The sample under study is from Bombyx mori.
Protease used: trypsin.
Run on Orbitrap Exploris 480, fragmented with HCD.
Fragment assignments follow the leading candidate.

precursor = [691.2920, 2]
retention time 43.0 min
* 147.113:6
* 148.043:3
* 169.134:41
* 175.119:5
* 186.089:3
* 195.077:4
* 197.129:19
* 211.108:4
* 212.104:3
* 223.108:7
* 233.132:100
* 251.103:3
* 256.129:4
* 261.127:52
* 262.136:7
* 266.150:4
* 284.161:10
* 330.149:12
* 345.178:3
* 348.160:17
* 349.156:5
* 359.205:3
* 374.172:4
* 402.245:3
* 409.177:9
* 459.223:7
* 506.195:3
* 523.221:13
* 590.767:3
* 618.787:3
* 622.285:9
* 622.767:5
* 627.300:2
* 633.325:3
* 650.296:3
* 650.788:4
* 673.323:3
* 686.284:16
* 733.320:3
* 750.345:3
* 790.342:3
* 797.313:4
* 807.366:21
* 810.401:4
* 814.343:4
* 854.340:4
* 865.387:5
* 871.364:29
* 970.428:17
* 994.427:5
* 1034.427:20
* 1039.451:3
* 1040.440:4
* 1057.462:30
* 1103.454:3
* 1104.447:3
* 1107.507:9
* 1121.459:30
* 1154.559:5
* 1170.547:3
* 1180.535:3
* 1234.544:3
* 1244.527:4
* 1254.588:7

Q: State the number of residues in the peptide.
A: It has 11 residues.

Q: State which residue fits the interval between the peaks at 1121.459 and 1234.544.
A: The spacing of 113.085 matches leucine or isoleucine (L/I), whose residue mass is 113.084.

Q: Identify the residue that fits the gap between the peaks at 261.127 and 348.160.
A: It works out to 87.033, which fits serine (S) (residue mass 87.032).

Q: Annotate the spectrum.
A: y1 147.113, y3 409.177, y4 523.221, y5 686.284, y6 814.343, y7 871.364, y8 1034.427, y9 1121.459, y10 1234.544, b2 261.127, b3 348.160, y3-CH4SO 345.178, y4-CH4SO 459.223, y4-NH3 506.195, y5-CH4SO 622.285, y6-CH4SO 750.345, y6-NH3 797.313, y7-CH4SO 807.366, y7-NH3 854.340, y8-CH4SO 970.428, y9-CH4SO 1057.462, y9-H2O 1103.454, y10-CH4SO 1170.547, b2-CH4SO 197.129, b3-CH4SO 284.161, b3-H2O 330.149, a2 233.132, int. GQ 186.089, int. SY-CO 223.108, int. SY 251.103

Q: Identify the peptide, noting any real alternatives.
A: M[+15.9949]LSYGQYNM[+15.9949]DK
How sure: confident, 99%
Competing matches: none close

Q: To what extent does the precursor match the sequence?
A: Calculated m/z: 691.2918; error: +0.3 ppm.

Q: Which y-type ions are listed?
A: y1, y3, y4, y5, y6, y7, y8, y9 and y10.

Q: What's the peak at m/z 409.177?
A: At m/z 409.177 the ion is y3, which denotes the last 3 residues (MDK), charge 1+.

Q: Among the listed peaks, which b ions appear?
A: b2 and b3.